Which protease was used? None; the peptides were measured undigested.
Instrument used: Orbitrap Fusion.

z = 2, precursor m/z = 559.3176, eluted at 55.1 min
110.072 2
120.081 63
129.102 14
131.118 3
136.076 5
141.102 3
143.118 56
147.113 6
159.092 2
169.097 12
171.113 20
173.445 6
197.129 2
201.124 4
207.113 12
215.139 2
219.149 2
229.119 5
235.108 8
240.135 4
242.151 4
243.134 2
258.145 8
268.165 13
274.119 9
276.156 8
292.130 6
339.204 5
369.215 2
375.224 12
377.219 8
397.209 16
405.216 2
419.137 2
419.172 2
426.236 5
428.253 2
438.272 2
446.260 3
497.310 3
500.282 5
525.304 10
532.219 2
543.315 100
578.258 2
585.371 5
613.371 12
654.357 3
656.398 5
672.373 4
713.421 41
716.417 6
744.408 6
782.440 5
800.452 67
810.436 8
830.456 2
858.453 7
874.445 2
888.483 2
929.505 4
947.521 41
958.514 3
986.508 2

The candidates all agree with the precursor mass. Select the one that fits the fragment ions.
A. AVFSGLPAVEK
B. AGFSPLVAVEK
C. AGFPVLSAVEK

Answer: A (AVFSGLPAVEK).

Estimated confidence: 99%
What each peak is: 120.08 is immonium F | 129.10 is y1-18 | 141.10 is int(PA-28) | 143.12 is a2 | 147.11 is y1 | 169.10 is int(PA) | 171.11 is b2 | 201.12 is int(VE-28) | 207.11 is int(FS-28) | 229.12 is int(VE) | 235.11 is int(FS) | 258.15 is y2-18 | 268.17 is int(GLP) | 274.12 is int(FSG-18) | 276.16 is y2 | 292.13 is int(FSG) | 339.20 is int(GLPA) | 375.22 is y3 | 377.22 is a4 | 397.21 is int(PAVE) | 405.22 is b4 | 428.25 is y4-18 | 446.26 is y4 | 525.30 is y5-18 | 543.32 is y5 | 654.36 is b7-18 | 656.40 is y6 | 672.37 is b7 | 713.42 is y7 | 782.44 is y8-18 | 800.45 is y8 | 929.51 is y9-18 | 947.52 is y9